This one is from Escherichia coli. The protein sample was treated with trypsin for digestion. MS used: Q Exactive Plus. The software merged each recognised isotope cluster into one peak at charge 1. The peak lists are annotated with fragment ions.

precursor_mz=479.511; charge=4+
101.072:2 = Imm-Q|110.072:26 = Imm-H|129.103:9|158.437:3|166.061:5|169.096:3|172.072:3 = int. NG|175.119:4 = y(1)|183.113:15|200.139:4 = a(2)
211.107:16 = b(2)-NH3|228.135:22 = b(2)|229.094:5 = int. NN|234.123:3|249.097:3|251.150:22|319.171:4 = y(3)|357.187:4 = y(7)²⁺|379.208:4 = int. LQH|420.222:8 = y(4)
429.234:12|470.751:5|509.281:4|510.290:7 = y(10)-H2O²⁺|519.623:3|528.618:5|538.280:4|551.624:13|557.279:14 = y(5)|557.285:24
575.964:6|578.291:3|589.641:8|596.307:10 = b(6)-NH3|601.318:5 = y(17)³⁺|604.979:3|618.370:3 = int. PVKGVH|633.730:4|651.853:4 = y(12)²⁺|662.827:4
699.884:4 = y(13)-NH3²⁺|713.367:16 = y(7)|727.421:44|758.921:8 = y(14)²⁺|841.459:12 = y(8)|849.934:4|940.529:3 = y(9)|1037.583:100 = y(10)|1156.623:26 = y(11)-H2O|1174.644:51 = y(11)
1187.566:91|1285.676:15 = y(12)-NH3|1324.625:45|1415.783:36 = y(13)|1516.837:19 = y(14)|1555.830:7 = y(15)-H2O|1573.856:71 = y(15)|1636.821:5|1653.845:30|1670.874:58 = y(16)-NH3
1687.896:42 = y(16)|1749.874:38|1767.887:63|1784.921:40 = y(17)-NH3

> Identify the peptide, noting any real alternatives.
{"LNNGTLQHPVKGVHTGSR": 0.99}

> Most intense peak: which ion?
Assignment for m/z 1037.583: y(10), i.e. the last 10 residues (PVKGVHTGSR), charge 1+.

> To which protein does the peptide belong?
Small ribosomal subunit protein uS5 (rpsE, P0A7W3), residues 76 to 93.

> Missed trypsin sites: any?
The missed-cleavage count is 1, with no cut after K11.

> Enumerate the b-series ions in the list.
b2.